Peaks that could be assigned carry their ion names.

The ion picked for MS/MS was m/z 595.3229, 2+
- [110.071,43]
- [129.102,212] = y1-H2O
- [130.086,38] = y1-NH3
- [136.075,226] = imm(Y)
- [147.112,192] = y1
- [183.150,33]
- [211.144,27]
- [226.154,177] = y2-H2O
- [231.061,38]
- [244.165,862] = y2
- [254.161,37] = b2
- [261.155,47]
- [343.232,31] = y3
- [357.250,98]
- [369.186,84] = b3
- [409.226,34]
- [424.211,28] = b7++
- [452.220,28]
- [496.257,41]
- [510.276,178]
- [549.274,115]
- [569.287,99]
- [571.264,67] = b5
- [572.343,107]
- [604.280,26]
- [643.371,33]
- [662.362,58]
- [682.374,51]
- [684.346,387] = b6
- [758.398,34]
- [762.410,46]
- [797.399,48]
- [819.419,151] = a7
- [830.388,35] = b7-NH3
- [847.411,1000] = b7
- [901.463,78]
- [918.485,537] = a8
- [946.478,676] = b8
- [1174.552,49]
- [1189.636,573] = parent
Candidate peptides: {"RPDMALYVPK": 0.99}
PTMs: none
Molecular formula: C54H88N14O14S
Calculated monoisotopic mass: 1188.6325 Da
Matched intensity: 80%
Cleavages seen: 7 of 9
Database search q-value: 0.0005

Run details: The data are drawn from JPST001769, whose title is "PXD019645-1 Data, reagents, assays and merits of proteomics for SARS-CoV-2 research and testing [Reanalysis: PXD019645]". Enzymatic digestion was performed using trypsin. The instrument used was Orbitrap Fusion Lumos.